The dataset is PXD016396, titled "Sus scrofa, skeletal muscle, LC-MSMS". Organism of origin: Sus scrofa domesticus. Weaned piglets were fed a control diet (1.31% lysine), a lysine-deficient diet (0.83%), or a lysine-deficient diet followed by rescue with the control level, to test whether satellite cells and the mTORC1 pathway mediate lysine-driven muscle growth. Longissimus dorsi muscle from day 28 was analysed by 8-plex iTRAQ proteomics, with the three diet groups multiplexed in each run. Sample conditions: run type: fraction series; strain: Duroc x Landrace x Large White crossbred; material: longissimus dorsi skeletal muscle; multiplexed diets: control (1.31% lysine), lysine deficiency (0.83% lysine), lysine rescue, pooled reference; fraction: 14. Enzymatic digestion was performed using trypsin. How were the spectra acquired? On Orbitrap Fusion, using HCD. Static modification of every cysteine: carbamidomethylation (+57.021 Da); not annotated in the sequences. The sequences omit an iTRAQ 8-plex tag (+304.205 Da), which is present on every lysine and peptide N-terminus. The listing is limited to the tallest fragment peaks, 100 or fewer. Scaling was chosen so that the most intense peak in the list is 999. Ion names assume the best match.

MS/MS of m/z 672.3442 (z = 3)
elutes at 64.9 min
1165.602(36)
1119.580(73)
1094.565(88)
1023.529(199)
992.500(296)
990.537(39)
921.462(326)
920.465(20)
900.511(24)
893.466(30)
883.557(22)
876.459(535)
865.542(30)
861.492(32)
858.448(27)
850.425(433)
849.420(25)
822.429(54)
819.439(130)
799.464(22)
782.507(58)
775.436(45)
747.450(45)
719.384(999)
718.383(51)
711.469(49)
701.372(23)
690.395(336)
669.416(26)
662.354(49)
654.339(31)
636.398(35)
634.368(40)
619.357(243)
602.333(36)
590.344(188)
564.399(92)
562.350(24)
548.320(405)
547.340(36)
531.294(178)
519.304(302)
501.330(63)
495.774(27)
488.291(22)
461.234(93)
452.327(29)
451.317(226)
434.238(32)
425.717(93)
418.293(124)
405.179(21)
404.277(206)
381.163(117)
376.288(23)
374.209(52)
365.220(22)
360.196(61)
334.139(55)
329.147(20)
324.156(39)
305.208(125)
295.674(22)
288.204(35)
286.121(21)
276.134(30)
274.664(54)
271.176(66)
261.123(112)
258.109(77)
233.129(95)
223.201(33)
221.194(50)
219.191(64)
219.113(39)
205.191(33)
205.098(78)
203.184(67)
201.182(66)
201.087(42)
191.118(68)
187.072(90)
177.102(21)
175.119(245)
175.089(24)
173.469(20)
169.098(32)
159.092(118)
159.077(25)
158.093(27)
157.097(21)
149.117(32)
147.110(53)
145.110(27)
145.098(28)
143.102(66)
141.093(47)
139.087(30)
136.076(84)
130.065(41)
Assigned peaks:
175.119 y1 +R
288.204 y2 +L
548.320 y4 +PY
274.664 y4++
619.357 y5 +A
690.395 y6 +A
819.439 y7 +E
876.459 y8 +G
1023.529 y9 +F
1094.565 y10 +A
1165.602 y11 +A
519.304 b2 +VD
590.344 b3 +A
719.384 b4 +E
850.425 b5 +M
921.462 b6 +A
992.500 b7 +A
158.093 y1-NH3
271.176 y2-NH3
434.238 y3-NH3
531.294 y4-NH3
602.333 y5-NH3
858.448 y8-H2O
701.372 b4-H2O
376.288 a1
562.350 a3
822.429 a5
893.466 a6
159.077 int. DA-CO
169.098 int. AP
177.102 int. FG-CO
187.072 int. DA
191.118 int. AF-CO
201.087 int. AE
205.098 int. FG
219.113 int. AF
233.129 int. PY-CO
258.109 int. GEA
261.123 int. PY
276.134 int. AFG
329.147 int. GEAA
334.139 int. FGE
374.209 int. PYL
405.179 int. AFGE
136.076 immonium Y
Possible sequences:
1. VDAEMAAFGEAAPYLR - 99%
PTMs: only the fixed ones
Chemical formula: C83[13C]7H139N22[15N]O27S
Error: -1.4 ppm
Share of listed intensity explained: 68%
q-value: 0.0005
Residues whose order the peaks leave open: V1-D2, P13-Y14